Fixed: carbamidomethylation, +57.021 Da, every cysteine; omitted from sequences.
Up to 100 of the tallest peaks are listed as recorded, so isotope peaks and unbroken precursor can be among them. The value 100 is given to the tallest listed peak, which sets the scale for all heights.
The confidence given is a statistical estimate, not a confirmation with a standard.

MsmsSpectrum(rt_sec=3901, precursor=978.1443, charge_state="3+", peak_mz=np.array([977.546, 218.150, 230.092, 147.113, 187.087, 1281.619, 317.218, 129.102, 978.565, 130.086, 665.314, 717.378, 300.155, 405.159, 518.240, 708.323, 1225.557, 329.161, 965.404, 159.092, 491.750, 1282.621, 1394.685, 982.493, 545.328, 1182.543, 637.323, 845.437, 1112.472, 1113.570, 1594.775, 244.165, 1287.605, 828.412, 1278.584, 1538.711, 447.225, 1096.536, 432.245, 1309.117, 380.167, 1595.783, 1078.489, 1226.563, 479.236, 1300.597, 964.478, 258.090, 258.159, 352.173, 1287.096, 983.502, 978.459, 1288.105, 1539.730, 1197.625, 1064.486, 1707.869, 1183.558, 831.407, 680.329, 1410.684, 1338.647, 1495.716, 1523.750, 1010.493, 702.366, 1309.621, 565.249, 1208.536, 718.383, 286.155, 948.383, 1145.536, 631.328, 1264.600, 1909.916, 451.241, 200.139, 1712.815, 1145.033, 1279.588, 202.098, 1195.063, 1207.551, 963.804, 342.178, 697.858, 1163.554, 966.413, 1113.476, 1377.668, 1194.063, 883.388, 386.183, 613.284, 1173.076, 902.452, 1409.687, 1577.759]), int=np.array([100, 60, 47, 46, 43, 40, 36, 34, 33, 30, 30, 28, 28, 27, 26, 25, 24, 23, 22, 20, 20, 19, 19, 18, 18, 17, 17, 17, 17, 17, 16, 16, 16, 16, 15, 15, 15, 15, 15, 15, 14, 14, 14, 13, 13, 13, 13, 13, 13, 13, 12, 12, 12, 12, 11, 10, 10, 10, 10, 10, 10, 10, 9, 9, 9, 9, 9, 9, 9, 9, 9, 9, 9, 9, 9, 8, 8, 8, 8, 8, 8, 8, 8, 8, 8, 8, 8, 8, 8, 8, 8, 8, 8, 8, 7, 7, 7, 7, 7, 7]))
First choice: (carb)-WVGGQHPCFIIAEIGQNHQGDLDVAK
Chance of being right: 99%
Mass error: +0.8 ppm | Share of listed intensity explained: 61% | Observed mass: 2931.411 Da | Residues the ladder does not order: G4-H6, P7-C8, G15-Q16, G20-D21
Peak labels: {"147.11": "y1", "218.15": "y2", "317.22": "y3", "432.25": "y4", "545.33": "y5", "717.38": "y7", "845.44": "y8", "982.49": "y9", "491.75": "y9 2+", "1096.54": "y10", "1281.62": "y12", "1394.69": "y13", "697.86": "y13 2+", "1523.75": "y14", "1594.78": "y15", "1707.87": "y16", "230.09": "b1", "329.16": "b2", "386.18": "b3", "708.32": "b6", "965.40": "b8", "1112.47": "b9", "1225.56": "b10", "613.28": "b10 2+", "1338.65": "b11", "1409.69": "b12", "1538.71": "b13", "129.10": "y1-H2O", "130.09": "y1-NH3", "200.14": "y2-H2O", "828.41": "y8-NH3", "964.48": "y9-H2O", "1264.60": "y12-NH3", "1377.67": "y13-NH3", "1577.76": "y15-NH3", "1173.08": "y21-NH3 2+", "948.38": "b8-NH3", "1207.55": "b10-H2O", "1208.54": "b10-NH3", "202.10": "a1", "680.33": "a6", "258.09": "internal PC", "300.16": "internal EIG", "342.18": "internal VGGQ", "380.17": "internal QNH", "405.16": "internal PCF", "518.24": "internal PCFI", "631.33": "internal PCFII", "702.37": "internal PCFIIA", "159.09": "W immonium", "718.38": "y7 M+1", "966.41": "b8 M+1", "983.50": "y9 M+1", "1113.48": "b9 M+1", "1226.56": "b10 M+1", "1282.62": "y12 M+1", "1410.68": "b12 M+1", "1595.78": "y15 M+1"}

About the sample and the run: The sample under study is from Homo sapiens. Conditions of this sample: clinical group: histologically normal; time: adult; material: CD4+ T cells; extract: basic reversed-phase peptide fractionation; method: basic reversed-phase fractionation, LTQ Orbitrap Elite; fraction: 16. Cleavage enzyme: trypsin. Ions fragmented via HCD.